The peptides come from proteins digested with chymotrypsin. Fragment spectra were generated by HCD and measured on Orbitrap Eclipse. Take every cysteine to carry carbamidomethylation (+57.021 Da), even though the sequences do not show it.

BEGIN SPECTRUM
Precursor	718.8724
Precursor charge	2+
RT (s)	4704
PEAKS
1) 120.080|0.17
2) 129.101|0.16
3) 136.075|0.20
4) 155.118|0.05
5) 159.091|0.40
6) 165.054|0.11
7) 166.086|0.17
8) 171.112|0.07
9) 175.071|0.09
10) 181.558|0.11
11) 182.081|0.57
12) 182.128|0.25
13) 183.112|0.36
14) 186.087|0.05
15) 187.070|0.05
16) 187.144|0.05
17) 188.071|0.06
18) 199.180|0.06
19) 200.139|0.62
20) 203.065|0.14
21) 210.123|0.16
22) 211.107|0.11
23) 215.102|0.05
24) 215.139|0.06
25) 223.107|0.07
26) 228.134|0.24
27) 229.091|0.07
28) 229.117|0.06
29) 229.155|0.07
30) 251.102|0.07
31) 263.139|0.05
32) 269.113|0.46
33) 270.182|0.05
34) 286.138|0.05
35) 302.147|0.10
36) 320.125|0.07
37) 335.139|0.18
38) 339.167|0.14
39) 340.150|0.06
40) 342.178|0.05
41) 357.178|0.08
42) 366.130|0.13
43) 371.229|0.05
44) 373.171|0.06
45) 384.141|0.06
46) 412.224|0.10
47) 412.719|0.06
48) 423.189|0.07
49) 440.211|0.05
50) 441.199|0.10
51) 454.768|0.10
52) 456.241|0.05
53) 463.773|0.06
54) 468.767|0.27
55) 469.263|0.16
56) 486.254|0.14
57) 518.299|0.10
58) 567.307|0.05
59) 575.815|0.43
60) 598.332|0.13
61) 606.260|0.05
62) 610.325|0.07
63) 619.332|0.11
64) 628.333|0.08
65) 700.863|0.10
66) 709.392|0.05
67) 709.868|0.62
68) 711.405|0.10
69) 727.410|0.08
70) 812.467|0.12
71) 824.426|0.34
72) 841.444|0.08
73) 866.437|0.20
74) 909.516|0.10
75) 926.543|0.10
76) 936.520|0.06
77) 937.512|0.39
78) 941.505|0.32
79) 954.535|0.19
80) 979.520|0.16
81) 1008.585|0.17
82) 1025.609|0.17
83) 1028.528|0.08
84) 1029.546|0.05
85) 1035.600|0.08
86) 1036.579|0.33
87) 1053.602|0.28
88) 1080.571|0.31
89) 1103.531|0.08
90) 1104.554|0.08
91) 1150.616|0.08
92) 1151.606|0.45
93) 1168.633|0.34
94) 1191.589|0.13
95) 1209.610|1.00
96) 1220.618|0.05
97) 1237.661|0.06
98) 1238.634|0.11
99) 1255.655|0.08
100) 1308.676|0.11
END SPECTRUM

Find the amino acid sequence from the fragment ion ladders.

Precursor neutral mass is 1435.730 Da (m/z 718.8724, charge state 2+).

y-ion series, C-terminus onward, starting at 19.018 (water plus a proton):
y1 182.081: +163.063 = Y
y2 269.113: +87.032 = S
y3 384.141: +115.028 = D
y? 866.437: +482.296 = a stretch that the mass alone does not identify
y? 979.520: +113.083 = L/I
y? 1080.571: +101.051 = T
y? 1209.610: +129.039 = E
y? 1308.676: +99.066 = V
MH+ - last y ion: 128.06 = Q

b series, N-terminal residue first, counted from a proton (1.007):
b2 228.134: +227.127 = a gap that fits A + R, or L/I + N, or Q + V (order open)
b3 357.178: +129.044 = E
b? 727.410: +370.232 = a stretch that the mass alone does not identify
b? 841.444: +114.034 = N
b? 954.535: +113.091 = L/I
b? 1053.602: +99.067 = V
b? 1168.633: +115.031 = D
b? 1255.655: +87.022 = S
From the last b ion to the whole peptide (MH+ - H2O): 163.07 = Y

Given the precursor mass, the b ion at 727.410 and the y ion at 866.437 break bonds that are 156.10 apart: R

Assigned peptide QVETIRNLVDSY, theoretical mass 1435.731 Da. Telling L from I takes more than these masses.

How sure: confident, 99%
Peak annotations: 1209.610 is y10, 200.139 is a2, 709.868 is p-H2O(2+), 182.081 is y1, 269.113 is y2, 1151.606 is b10-NH3, 575.815 is b10-H2O(2+), 937.512 is b8-NH3, 824.426 is b7-NH3, 1168.633 is b10, 1036.579 is b9-NH3, 1080.571 is y9, 1053.602 is b9, 468.767 is b8-H2O(2+), 228.134 is b2, 136.075 is imm Y, 866.437 is y7, 954.535 is b8, 1025.609 is a9, 469.263 is b8-NH3(2+), 210.123 is b2-H2O, 979.520 is y8, 339.167 is b3-H2O, 203.065 is internal DS, 366.130 is y3-H2O, 1191.589 is y10-H2O, 211.107 is b2-NH3, 1238.634 is b11-NH3, 1308.676 is y11, 619.332 is b11-H2O(2+), 441.199 is b4-NH3, 518.299 is b9-H2O(2+), 926.543 is a8, 412.224 is b7-H2O(2+), 175.071 is internal DS-CO, 727.410 is b6, 841.444 is b7, 1255.655 is b11, 1150.616 is b10-H2O, 628.333 is b11(2+), 1035.600 is b9-H2O, 357.178 is b3, 251.102 is y2-H2O, 384.141 is y3, 412.719 is b7-NH3(2+), 229.117 is internal VE, 936.520 is b8-H2O, 340.150 is b3-NH3, 215.139 is internal TI, 1237.661 is b11-H2O, 187.144 is internal TI-CO, 215.102 is internal VD, 440.211 is b4-H2O, 709.392 is b6-H2O